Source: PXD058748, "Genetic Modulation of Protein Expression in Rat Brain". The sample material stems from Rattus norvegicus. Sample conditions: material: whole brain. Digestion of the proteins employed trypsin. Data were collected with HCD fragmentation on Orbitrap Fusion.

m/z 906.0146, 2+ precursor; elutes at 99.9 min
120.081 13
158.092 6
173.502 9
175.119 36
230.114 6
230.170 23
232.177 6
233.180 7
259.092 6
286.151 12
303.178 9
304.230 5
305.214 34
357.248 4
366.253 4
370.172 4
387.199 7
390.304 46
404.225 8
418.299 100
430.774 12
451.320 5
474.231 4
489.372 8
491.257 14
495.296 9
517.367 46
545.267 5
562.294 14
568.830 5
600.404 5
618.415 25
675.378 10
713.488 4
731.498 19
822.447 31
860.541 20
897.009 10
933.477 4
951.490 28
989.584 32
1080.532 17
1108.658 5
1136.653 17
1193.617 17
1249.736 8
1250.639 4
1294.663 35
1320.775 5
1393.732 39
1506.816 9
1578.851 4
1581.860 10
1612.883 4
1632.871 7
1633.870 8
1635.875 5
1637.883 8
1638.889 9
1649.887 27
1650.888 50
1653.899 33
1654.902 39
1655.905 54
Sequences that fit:
1) [+304.2071]-LVTLEEFLASTQR, probability 99%
Modified residues: a TMTpro tag on the N-terminus
Chemical formula: C75[13C]7H136N18[15N]2O25
Theoretical neutral mass: 1810.0161 Da
Precursor mass error: -0.8 ppm
Bond coverage: 12 of 12
Protein match: Nucleobindin-1 (Nucb1, Q63083)
Species: Rattus norvegicus
Order taken from the database: none
Assigned peaks: 120.081 is Imm-F | 158.092 is y1-17 | 175.119 is y1 | 230.114 is internal-TQ | 259.092 is internal-EE | 286.151 is y2-17 | 303.178 is y2 | 305.214 is intact tag | 387.199 is y3-17 | 390.304 is a1 | 404.225 is y3 | 418.299 is b1 | 474.231 is y4-17 | 489.372 is a2 | 491.257 is y4 | 517.367 is b2 | 545.267 is y5-17 | 562.294 is y5 | 600.404 is b3-18 | 618.415 is b3 | 675.378 is y6 | 713.488 is b4-18 | 731.498 is b4 | 822.447 is y7 | 860.541 is b5 | 897.009 is p-18^2 | 933.477 is y8-18 | 951.490 is y8 | 989.584 is b6 | 1080.532 is y9 | 1108.658 is a7 | 1136.653 is b7 | 1193.617 is y10 | 1249.736 is b8 | 1294.663 is y11 | 1320.775 is b9 | 1393.732 is y12